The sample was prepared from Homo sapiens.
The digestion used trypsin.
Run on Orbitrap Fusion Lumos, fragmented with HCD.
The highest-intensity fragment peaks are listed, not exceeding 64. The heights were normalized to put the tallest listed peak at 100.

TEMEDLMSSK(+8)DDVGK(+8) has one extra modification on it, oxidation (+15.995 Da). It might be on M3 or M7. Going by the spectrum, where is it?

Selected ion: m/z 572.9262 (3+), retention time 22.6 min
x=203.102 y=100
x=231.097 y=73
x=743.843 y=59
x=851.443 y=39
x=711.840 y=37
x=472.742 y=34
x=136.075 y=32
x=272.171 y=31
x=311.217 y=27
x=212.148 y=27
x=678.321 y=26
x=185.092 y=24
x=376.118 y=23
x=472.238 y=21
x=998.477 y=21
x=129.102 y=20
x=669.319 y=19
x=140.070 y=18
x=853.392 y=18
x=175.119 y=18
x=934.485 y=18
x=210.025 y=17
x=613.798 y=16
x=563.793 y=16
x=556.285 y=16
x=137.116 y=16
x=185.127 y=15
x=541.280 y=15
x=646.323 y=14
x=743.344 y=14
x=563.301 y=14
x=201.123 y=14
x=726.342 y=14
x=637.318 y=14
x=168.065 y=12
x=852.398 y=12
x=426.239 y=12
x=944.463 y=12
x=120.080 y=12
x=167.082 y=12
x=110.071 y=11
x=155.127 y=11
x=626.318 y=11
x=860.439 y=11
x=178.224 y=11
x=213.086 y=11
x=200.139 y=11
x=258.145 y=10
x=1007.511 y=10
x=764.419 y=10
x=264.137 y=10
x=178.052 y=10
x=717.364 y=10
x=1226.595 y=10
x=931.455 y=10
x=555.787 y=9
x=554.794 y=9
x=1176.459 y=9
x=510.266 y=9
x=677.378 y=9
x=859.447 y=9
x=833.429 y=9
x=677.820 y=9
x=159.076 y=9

ion(s): y11^2 at 613.798, y12^2 at 678.321 and y9 at 998.477 | fits: M7 | does not fit: M3. M7 carries the modification: TEMEDLM(ox)SSK(+8)DDVGK(+8).

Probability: 0.99
What each peak is:
155.127	y1
212.148	y2
311.217	y3
426.239	y4
677.378	y6
764.419	y7
851.443	y8
998.477	y9
556.285	y10^2
1226.595	y11
613.798	y11^2
678.321	y12^2
743.843	y13^2
231.097	b2
137.116	y1-18
833.429	y8-18
934.485	y9-64
646.323	y12-64^2
669.319	y12-18^2
711.840	y13-64^2
213.086	b2-18
203.102	a2
376.118	MED internal